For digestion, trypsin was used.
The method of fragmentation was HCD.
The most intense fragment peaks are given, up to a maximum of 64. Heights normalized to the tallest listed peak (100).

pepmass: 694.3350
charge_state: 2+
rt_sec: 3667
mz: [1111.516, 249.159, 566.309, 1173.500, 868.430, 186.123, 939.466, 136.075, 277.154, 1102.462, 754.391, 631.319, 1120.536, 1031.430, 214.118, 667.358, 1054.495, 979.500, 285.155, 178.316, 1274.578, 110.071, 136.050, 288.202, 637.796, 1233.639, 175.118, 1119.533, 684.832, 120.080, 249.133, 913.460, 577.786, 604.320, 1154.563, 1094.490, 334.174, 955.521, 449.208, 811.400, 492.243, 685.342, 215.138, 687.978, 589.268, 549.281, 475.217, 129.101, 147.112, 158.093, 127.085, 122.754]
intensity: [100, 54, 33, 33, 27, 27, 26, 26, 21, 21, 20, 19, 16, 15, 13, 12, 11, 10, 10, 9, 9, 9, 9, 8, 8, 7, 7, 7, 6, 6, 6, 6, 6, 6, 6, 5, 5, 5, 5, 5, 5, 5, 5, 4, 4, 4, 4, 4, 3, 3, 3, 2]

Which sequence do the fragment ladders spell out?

The precursor ion at m/z 694.3350 carries charge 2+, so its neutral mass is 1386.655 Da.

y ions, from the C-terminus, starting at water plus a proton (19.018):
y1 175.118: +156.100 = R
y(n) 566.309: +391.191 = residues left unassigned
y(n) 667.358: +101.049 = T
y(n) 754.391: +87.033 = S
y(n) 868.430: +114.039 = N
y(n) 939.466: +71.036 = A
y(n) 1054.495: +115.029 = D
y(n) 1111.516: +57.021 = G
y(n) 1274.578: +163.062 = Y
MH+ minus the last y ion: 113.08 = L/I

Here is the b series, read from the N-terminus and starting from a proton (1.007):
b2 277.154: +276.147 = a gap that may be L/I + Y (this step gives no order)
b3 334.174: +57.020 = G
b4 449.208: +115.034 = D

Putting the steps together: LYGDANST(391.191 Da)R. This is not a full sequence. Read L as L or I.

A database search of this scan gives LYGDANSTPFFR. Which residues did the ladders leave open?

PFF weighs 391.190, for the gap of 391.191.
Peptide mass: 1386.657 Da (calculated).

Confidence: 0.99
Peak labels: 120.080 immonium F, 136.075 immonium Y, 158.093 y1-NH3, 175.118 y1, 249.159 a2, 277.154 b2, 334.174 b3, 449.208 b4, 549.281 y4-NH3, 566.309 y4, 637.796 y11^2, 667.358 y5, 754.391 y6, 868.430 y7, 939.466 y8, 1054.495 y9, 1094.490 y10-NH3, 1111.516 y10, 1274.578 y11